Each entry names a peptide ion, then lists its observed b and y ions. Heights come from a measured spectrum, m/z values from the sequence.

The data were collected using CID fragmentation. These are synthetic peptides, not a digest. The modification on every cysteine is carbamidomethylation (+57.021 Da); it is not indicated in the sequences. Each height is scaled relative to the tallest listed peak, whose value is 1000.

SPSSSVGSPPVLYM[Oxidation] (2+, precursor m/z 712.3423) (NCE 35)
picco 735.375: 1000 <y6+>
picco 689.310: 830 <b8+>
picco 982.484: 330 <b11+>
picco 442.201: 300 <y3+>
picco 1095.568: 280 <b12+>
picco 329.117: 200 <y2+>
picco 879.428: 190 <y8+>
picco 1258.631: 150 <b13+>
picco 545.257: 120 <b6+>
picco 602.278: 80 <b7+>
picco 638.322: 60 <y5+>
picco 822.407: 50 <y7+>
picco 446.188: 20 <b5+>
picco 978.496: 20 <y9+>
picco 1065.529: 20 <y10+>
picco 1152.561: 20 <y11+>
picco 359.156: 10 <b4+>
picco 883.416: 10 <b10+>

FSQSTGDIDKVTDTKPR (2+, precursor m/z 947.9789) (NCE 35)
picco 501.314: 1000 <y4+>
picco 1394.643: 690 <b13+>
picco 717.389: 370 <y6+>
picco 1172.663: 360 <y10+>
picco 1059.579: 280 <y9+>
picco 816.457: 270 <y7+>
picco 1344.712: 230 <y12+>
picco 766.899: 200 <y14++>
picco 723.294: 150 <b7+>
picco 1178.569: 150 <b11+>
picco 874.445: 120 <y16++>
picco 1445.759: 100 <y13+>
picco 616.341: 90 <y5+>
picco 830.929: 80 <y15++>
picco 1623.786: 80 <b15+>
picco 1287.690: 70 <y11+>
picco 1532.792: 70 <y14+>
picco 400.267: 50 <y3+>
picco 672.859: 50 <y12++>
picco 836.378: 50 <b8+>
picco 1279.616: 40 <b12+>
picco 272.172: 30 <y2+>
picco 472.780: 30 <y8++>
picco 586.835: 30 <y10++>
picco 1079.500: 30 <b10+>
picco 450.198: 20 <b4+>
picco 551.246: 20 <b5+>
picco 589.788: 20 <b11++>
picco 812.397: 20 <b15++>
picco 951.405: 20 <b9+>
picco 1495.691: 20 <b14+>
picco 363.166: 10 <b3+>
picco 644.349: 10 <y11++>

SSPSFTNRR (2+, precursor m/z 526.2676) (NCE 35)
picco 439.212: 1000 <b8++>
picco 877.464: 150 <y7+>
picco 175.119: 140 <y1+>
picco 482.752: 120 <y8++>
picco 347.193: 50 <y5++>
picco 721.315: 50 <b7+>
picco 546.311: 40 <y4+>
picco 390.709: 30 <y6++>
picco 331.220: 20 <y2+>
picco 445.263: 20 <y3+>
picco 506.225: 20 <b5+>
picco 693.379: 20 <y5+>
picco 780.411: 20 <y6+>
picco 273.659: 10 <y4++>